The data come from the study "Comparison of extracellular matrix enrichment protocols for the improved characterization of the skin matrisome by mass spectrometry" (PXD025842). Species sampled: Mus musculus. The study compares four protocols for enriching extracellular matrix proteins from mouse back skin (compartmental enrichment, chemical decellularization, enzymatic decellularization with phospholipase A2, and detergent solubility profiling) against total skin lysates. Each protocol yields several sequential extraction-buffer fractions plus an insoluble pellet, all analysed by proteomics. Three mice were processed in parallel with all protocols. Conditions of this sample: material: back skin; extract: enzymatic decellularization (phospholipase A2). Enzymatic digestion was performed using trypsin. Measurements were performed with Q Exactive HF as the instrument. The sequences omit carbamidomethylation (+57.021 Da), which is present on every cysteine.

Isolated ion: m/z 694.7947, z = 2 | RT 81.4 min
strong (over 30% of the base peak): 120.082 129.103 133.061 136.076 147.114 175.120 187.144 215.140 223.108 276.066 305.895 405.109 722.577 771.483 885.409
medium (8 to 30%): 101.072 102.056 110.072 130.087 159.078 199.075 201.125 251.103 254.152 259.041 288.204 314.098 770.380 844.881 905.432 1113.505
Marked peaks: 175.12 = y1+ +R, 770.38 = y6+, 885.41 = y7+ +D, 1113.51 = y9+ +EV, 276.07 = b2+ +DC, 405.11 = b3+ +E, 102.06 = imm E, 120.08 = imm F, 136.08 = imm Y
Candidate peptides:
* DCEVDFGEYVR (confidence 0.99)
Modified residues: only the fixed ones
Monoisotopic mass: 1387.5714 Da
Mass error: +2.5 ppm
Share of listed intensity explained: 32%
Bonds covered: 5 of 10
Measured neutral mass: 1387.575 Da
Order not fixed by the main ion series: D1-C2, F6-V10